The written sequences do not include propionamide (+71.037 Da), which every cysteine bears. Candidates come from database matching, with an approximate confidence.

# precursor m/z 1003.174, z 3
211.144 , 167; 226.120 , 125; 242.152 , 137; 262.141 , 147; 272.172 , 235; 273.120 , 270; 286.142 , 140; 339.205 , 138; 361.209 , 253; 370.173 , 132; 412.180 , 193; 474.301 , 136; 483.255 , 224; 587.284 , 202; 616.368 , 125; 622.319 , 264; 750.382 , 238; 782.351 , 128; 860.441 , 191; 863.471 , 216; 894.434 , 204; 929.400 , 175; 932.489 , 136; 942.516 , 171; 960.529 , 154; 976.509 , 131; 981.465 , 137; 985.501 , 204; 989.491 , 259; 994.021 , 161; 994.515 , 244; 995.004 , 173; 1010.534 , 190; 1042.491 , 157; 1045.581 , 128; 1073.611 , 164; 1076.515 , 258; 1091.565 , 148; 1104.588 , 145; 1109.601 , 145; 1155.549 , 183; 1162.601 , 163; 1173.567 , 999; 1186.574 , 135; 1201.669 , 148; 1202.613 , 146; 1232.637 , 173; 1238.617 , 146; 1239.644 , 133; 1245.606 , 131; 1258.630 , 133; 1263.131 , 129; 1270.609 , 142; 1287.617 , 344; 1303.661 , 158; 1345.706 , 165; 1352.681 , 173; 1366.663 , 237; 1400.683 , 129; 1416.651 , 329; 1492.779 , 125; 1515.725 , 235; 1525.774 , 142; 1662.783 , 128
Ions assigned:
1173.57 → y11
1287.62 → y12
1416.65 → y13
273.12 → b3
622.32 → internal PLPGEQ
989.49 → y9
1076.52 → y10
361.21 → y3
1515.73 → y14
483.26 → b5
894.43 → b9
587.28 → y11 2+
860.44 → y8
1155.55 → y11-H2O
1232.64 → b12
211.14 → internal PL
1345.71 → b13
262.14 → y2
1104.59 → b11
339.21 → internal QPL
242.15 → internal LQ
474.30 → y4
370.17 → b4
1263.13 → y23 2+
1662.78 → y15
616.37 → y6
1492.78 → b14
226.12 → internal QP
Assignment: NSAPLPGEQPLQLFVENPSEEDAAIVDK (99%)
Mods: none; Share of listed intensity explained: 51%; Bonds covered: 18 of 27; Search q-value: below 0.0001; From protein: Chromodomain-helicase-DNA-binding protein 9 (CHD9, Q3L8U1); Location: 667-694; Observed mass: 3006.500 Da; Residues the ladder does not order: N1-A3, P6-Q9, P10-L11, E21-D22, D27-K28

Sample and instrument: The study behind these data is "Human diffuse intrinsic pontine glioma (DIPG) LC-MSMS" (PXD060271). The analysed material came from Homo sapiens. The proteins were cleaved with trypsin. The mass spectrometer used was Q Exactive HF, with HCD as the fragmentation method.